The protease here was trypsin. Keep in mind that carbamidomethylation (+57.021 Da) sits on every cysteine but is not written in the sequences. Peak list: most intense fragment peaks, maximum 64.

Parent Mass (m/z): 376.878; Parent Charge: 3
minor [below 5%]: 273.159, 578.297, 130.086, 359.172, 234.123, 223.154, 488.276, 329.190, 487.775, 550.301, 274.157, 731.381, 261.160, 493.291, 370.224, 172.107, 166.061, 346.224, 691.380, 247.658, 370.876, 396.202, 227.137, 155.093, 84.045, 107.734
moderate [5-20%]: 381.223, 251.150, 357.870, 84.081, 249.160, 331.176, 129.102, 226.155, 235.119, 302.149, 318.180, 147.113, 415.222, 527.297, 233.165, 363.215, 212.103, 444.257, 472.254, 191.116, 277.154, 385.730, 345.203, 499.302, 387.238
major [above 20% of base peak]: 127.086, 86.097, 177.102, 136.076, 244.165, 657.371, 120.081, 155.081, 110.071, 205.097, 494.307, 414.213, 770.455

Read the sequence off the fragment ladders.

The precursor ion (m/z 376.878, charge 3+) has a neutral mass of 1127.612 Da.

Reading the y ions from the C-terminus, with water plus a proton (19.018) as the start:
y1 147.113: +128.095 = K
y2 244.165: +97.052 = P
y3 381.223: +137.058 = H
y4 494.307: +113.084 = L/I
y5 657.371: +163.064 = Y
y6 770.455: +113.084 = L/I
What remains between the final y ion and the whole peptide (MH+)? 358.16 = an unassigned stretch

b ions: N-terminus first, starting mass one proton (1.007):
b2 155.081: +154.074 = a gap that may be G + P (this step gives no order)
b3 212.103: +57.022 = G
b4 359.172: +147.069 = F
b5 472.254: +113.082 = L/I

The steps fix {154.074}GFLYLHPK, where a mass stands for residues that they leave open. Leu and Ile weigh the same, so both are written L.

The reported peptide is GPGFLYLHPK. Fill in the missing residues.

154.074 Da is GP, whose residues add up to 154.074.
Whole peptide: calculated 1127.613 Da, measured 1127.612.

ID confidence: 0.99
Matched peaks: 84.081 is immonium K-NH3, 86.097 is immonium L/I, 110.071 is immonium H, 120.081 is immonium F, 127.086 is a2, 129.102 is y1-H2O, 130.086 is y1-NH3, 136.076 is immonium Y, 147.113 is y1, 155.081 is b2, 177.102 is GF-CO internal, 191.116 is y3²⁺, 205.097 is GF internal, 212.103 is b3, 223.154 is LH-CO internal, 226.155 is y2-H2O, 227.137 is y2-NH3, 233.165 is FL-CO internal, 235.119 is HP internal, 244.165 is y2, 247.658 is y4²⁺, 249.160 is LY-CO internal, 251.150 is LH internal, 261.160 is FL internal, 277.154 is LY internal, 302.149 is PGF internal, 318.180 is GFL internal, 329.190 is y5²⁺, 331.176 is a4, 357.870 is y9³⁺, 359.172 is b4, 363.215 is y3-H2O, 370.876 is precursor-H2O³⁺, 381.223 is y3, 385.730 is y6²⁺, 414.213 is YLH internal, 444.257 is a5, 472.254 is b5, 487.775 is y8²⁺, 488.276 is y8²⁺ isotope, 494.307 is y4, 527.297 is LYLH internal, 578.297 is PGFLY internal, 657.371 is y5, 691.380 is PGFLYL internal, 770.455 is y6